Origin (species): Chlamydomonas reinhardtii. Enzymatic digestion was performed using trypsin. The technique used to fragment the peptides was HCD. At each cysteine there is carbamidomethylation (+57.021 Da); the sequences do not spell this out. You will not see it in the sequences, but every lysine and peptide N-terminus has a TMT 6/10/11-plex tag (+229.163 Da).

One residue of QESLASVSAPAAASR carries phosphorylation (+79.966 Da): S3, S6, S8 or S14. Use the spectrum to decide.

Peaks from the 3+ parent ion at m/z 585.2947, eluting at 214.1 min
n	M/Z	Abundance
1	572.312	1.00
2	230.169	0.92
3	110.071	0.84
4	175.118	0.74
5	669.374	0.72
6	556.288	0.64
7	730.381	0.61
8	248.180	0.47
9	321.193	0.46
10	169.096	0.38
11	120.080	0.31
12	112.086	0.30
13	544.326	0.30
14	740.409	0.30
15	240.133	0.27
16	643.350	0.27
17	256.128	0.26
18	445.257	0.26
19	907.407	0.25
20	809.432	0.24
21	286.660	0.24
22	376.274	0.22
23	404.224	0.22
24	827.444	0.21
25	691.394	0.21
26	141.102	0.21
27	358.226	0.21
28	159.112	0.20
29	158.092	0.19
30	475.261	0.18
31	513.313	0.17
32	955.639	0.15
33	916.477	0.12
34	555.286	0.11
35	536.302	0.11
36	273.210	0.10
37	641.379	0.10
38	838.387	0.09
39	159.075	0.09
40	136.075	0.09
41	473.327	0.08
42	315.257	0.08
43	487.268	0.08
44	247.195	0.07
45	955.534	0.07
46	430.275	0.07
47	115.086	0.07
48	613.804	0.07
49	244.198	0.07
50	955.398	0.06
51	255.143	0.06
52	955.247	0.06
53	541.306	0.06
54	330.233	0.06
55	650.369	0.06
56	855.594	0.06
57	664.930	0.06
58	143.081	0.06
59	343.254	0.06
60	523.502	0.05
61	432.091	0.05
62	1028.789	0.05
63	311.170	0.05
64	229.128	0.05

ion(s): b5 at 838.387 and y10 at 916.477 | fits: S3 | does not fit: S6. When tested against y8 at 730.381, b5 at 838.387 and y10 at 916.477, the placement at S3 holds and the placement at S8 does not. The evidence from y6 at 572.312, y7 at 643.350 and y8 at 730.381 fits S3 and not S14. The modification is on S3: QES[+79.9663]LASVSAPAAASR.

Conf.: confident, 99%
Fragment matches: 112.09 -> imm. R-NH3 | 115.09 -> internal AA-CO | 141.10 -> internal AP-CO | 143.08 -> internal AA | 158.09 -> y1-NH3 | 159.08 -> internal AS | 169.10 -> internal AP | 175.12 -> y1 | 229.13 -> y5-H2O^2 | 230.17 -> whole tag | 240.13 -> internal APA | 256.13 -> internal SAP | 286.66 -> y6^2 | 311.17 -> internal APAA | 330.23 -> a1 | 358.23 -> b1 | 404.22 -> y4 | 475.26 -> y5 | 487.27 -> b2 | 555.29 -> y6-NH3 | 556.29 -> b3-H3PO4 | 572.31 -> y6 | 643.35 -> y7 | 669.37 -> b4-H3PO4 | 730.38 -> y8 | 740.41 -> b5-H3PO4 | 827.44 -> b6-H3PO4 | 838.39 -> b5 | 907.41 -> b6-H2O | 916.48 -> y10